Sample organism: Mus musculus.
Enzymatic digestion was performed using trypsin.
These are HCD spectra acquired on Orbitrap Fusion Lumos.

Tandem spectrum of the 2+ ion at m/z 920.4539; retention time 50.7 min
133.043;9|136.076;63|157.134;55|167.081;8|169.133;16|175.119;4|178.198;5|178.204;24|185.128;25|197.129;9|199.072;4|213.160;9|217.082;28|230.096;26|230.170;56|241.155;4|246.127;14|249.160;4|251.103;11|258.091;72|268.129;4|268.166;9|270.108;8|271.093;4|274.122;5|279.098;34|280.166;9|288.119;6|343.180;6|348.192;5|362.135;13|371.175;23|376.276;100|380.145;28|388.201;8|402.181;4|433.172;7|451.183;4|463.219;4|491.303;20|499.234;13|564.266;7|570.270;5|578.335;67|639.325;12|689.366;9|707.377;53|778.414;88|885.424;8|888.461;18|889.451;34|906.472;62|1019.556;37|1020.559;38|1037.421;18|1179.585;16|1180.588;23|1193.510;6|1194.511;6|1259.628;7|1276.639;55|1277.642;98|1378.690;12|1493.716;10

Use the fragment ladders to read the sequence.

The 2+ precursor at m/z 920.4539 corresponds to a neutral mass of 1838.893 Da.

Starting from water plus a proton (19.018), the y series reads from the C-terminus:
y1 376.276: +357.258 = K(+229.16)
y2 491.303: +115.027 = D
y3 578.335: +87.032 = S
y4 707.377: +129.042 = E
y5 778.414: +71.037 = A
y6 906.472: +128.058 = Q
y7 1019.556: +113.084 = L/I
y8 1179.585: +160.029 = C(+57.02)
y9 1276.639: +97.054 = P
The last y ion falls 563.26 short of MH+, which corresponds to a gap (residues unknown)

b series | from N-terminus | start H+ (1.007):
b2 185.128: +184.121 = a gap (could be A + L/I, in either order)
b3 348.192: +163.064 = Y
b4 463.219: +115.027 = D
b5 564.266: +101.047 = T

The steps fix [gap 184.121]YDTPC[+57.0215]LQAESDK[+229.1629], where a mass stands for residues that they leave open. Read L as L or I.

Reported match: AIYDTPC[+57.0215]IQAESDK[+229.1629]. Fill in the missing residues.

Gap 184.121 -> AI (184.121)
The peptide's calculated mass is 1838.892 Da.

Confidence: 0.99
Annotation:
* 133.04 = immonium C(cam)
* 136.08 = immonium Y
* 157.13 = a2+
* 185.13 = b2+
* 199.07 = int. DT-H2O
* 217.08 = int. DT
* 230.10 = int. PC[+57.0215]-CO
* 230.17 = whole tag
* 246.13 = int. C[+57.0215]I-CO
* 251.10 = int. YD-CO
* 258.09 = int. PC[+57.0215]
* 270.11 = int. AES-H2O
* 274.12 = int. C[+57.0215]I
* 279.10 = int. YD
* 288.12 = int. AES
* 348.19 = b3+
* 362.14 = int. YDT-H2O
* 371.18 = int. PC[+57.0215]I
* 376.28 = y1+
* 380.15 = int. YDT
* 402.18 = int. C[+57.0215]IQ
* 463.22 = b4+
* 491.30 = y2+
* 499.23 = int. PC[+57.0215]IQ
* 564.27 = b5+
* 570.27 = int. PC[+57.0215]IQA
* 578.34 = y3+
* 689.37 = y4-H2O+
* 707.38 = y4+
* 778.41 = y5+
* 888.46 = y6-H2O+
* 889.45 = y6-NH3+
* 906.47 = y6+
* 1019.56 = y7+
* 1020.56 = y7+ M+1
* 1179.59 = y8+
* 1180.59 = y8+ M+1
* 1276.64 = y9+